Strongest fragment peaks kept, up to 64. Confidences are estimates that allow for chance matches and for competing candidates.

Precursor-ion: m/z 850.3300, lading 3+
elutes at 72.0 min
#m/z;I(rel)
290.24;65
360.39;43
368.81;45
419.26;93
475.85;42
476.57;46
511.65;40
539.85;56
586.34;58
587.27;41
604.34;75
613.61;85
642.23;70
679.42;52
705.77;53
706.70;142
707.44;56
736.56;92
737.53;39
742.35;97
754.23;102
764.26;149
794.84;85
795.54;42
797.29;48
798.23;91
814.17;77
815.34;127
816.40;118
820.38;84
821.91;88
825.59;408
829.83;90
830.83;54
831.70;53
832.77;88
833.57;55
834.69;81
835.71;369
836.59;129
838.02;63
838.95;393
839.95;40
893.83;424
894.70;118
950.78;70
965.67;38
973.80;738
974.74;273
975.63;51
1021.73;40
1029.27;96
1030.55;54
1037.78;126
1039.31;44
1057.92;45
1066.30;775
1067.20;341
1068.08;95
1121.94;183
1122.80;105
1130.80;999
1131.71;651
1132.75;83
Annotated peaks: 679.42 (y5); 539.85 (y9 2+); 613.61 (y10 2+); 706.70 (y12 2+); 893.83 (y15 2+); 973.80 (y16 2+); 1037.78 (y17 2+); 1066.30 (y18 2+); 1130.80 (y19 2+); 754.23 (y19 3+); 290.24 (b2); 419.26 (b3); 764.26 (b6); 736.56 (b12 2+)
Interpretation: C(cam)EEGQC(cam)VC(cam)DEGFAGVD(cam)C(cam)SEKR
Chance of being right: 0.35
Could also be: C(cam)EEGQC(cam)VC(cam)DEGFAGVDC(cam)SE(cam)KR, probability 0.30; C(cam)EEGQC(cam)VC(cam)DEGFAGVDC(cam)SEK(cam)R, probability 0.05
The doubt is over which residue is modified.
Neutral mass: 2547.968 Da

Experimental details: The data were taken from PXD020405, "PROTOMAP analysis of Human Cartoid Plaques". Organism of origin: Homo sapiens. The sample: material: carotid atherosclerotic plaque tissue; clinical group: carotid atherosclerosis; method: SDS-PAGE in-gel tryptic digest, label-free LC-MS/MS; fraction: gel band 1. The digesting enzyme was trypsin. Fragmentation used: CID. Fragment tolerance: 0.5 m/z.